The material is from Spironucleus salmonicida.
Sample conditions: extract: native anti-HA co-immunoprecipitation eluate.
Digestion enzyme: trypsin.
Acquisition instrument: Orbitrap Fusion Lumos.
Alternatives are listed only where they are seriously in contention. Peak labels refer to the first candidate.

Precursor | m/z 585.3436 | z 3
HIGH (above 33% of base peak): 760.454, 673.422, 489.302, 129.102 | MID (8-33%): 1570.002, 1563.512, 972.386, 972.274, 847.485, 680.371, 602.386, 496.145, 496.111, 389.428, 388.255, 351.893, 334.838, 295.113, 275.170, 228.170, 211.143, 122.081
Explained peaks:
mz,ion
129.102,y1-H2O
211.143,b2-NH3
228.170,b2
275.170,y2
388.255,y3
489.302,y4
602.386,y5
673.422,y6
680.371,PLLNQN internal
760.454,y7
847.485,y8
Possible peptides:
  VKPLLNQNSSAITIQK (0.99)
Modifications: none
Mass error: -0.5 ppm
Bonds covered: 8 of 15
Source protein: Kinesin (SS50377_18783, V6LDF9)
Residues: 9-24
Taxon: Spironucleus salmonicida
Neutral mass: 1753.009 Da